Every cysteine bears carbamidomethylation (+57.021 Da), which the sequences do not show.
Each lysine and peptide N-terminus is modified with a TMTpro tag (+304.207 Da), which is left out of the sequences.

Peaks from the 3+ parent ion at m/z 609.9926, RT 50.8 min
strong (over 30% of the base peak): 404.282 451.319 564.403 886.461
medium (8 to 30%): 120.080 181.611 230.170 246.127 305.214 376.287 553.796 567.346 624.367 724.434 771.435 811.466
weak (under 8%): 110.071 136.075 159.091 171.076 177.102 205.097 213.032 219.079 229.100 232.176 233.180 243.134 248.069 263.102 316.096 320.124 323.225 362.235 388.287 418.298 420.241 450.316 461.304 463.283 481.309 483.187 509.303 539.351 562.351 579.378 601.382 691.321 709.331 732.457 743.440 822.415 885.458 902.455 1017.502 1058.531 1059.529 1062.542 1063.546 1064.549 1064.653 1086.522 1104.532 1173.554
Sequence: VYGFDMSCIK
Confidence: very high, 99%
Modified residues: only the fixed ones
Formula: C70[13C]14H132N14[15N]4O22S2
Monoisotopic mass: 1826.9556 Da
Intensity explained: 73%
Bond coverage: 9 of 9
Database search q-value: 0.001
Protein match: Protein arginine N-methyltransferase 1 (PRMT1, Q99873)
Protein positions: 219-228
Specificity: one end was not made by the enzyme
Fragment assignments: y1 +K 451.32 | y2 +I 564.40 | y3 +C 724.43 | y4 +S 811.47 | b1 +V 404.28 | b2 +Y 567.35 | b3 +G 624.37 | b4 +F 771.44 | b5 +D 886.46 | b6 +M 1017.50 | b7 +S 1104.53 | b7-H2O 1086.52 | a1 376.29 | a2 539.35 | a4 743.44 | int(GF-CO) 177.10 | int(GF) 205.10 | int(MS) 219.08 | int(SC) 248.07 | int(FD) 263.10 | int(GFD) 320.12 | int(YGFD) 483.19 | imm. F 120.08 | imm. Y 136.08 | intact tag 305.21

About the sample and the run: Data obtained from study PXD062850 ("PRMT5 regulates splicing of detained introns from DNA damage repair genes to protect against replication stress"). Material from Homo sapiens was analysed. Sample conditions: material: Merkel cell carcinoma cells. The sample was digested using trypsin. Spectra were recorded on Orbitrap Eclipse using HCD fragmentation.